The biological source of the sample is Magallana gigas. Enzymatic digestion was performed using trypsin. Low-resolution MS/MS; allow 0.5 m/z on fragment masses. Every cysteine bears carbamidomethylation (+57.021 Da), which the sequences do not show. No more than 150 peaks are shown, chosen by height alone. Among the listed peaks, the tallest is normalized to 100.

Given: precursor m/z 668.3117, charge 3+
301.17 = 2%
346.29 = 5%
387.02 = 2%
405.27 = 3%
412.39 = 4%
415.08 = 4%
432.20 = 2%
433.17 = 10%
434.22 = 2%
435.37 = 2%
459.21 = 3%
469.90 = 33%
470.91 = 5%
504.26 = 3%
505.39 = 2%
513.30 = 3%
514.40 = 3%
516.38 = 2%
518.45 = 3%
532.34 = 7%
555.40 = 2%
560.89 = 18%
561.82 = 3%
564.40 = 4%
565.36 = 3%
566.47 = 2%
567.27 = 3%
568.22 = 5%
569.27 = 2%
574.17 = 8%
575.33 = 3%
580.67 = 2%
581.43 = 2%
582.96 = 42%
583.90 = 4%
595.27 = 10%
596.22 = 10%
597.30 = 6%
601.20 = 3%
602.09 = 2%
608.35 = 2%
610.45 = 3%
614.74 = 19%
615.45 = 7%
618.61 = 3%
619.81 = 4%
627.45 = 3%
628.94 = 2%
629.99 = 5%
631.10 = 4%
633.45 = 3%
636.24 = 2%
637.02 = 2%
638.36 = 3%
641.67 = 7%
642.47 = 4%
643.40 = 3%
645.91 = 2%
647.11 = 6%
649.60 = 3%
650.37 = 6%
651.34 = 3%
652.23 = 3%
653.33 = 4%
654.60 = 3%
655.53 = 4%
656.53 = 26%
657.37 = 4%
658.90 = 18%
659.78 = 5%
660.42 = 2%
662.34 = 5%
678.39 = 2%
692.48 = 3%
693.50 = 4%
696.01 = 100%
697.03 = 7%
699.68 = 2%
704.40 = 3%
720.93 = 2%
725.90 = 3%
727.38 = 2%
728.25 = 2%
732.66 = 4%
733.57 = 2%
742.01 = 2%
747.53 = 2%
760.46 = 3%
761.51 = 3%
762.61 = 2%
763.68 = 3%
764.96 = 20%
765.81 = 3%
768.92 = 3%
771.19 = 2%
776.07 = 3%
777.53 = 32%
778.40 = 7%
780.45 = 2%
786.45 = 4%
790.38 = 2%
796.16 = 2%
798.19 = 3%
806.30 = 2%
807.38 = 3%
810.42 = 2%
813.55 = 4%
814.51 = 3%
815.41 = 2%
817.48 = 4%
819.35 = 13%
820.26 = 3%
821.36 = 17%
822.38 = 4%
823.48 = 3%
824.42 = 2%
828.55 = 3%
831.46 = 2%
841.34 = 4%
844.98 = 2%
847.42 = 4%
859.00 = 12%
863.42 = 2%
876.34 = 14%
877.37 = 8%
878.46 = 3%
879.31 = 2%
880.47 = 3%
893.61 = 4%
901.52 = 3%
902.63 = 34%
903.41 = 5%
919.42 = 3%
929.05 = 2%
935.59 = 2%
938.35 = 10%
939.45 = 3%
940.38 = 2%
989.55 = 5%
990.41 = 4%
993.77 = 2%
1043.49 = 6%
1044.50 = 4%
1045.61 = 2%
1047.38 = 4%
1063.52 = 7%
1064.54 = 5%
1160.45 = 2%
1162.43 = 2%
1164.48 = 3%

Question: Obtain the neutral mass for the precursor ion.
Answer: Neutral mass: 2001.913 Da; formula: (m/z − 1.00728) × 3.

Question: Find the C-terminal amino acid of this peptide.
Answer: Arginine, R.

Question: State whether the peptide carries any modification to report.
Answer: None.

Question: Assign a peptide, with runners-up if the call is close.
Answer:
#1 QASYYPEPEDKMEFIR (0.99)

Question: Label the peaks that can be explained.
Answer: 433.17 b4-NH3, 434.22 b4-NH3 13C, 469.90 y7++, 564.40 y4, 574.17 y9-H2O++ or y9-NH3++, 582.96 y9++, 595.27 b5-H2O, 596.22 b5-NH3 or y14-H2O+++, 696.01 y11++, 777.53 y12++, 821.36 b7-H2O, 902.63 y14++, 938.35 y7 or y15++, 1164.48 y9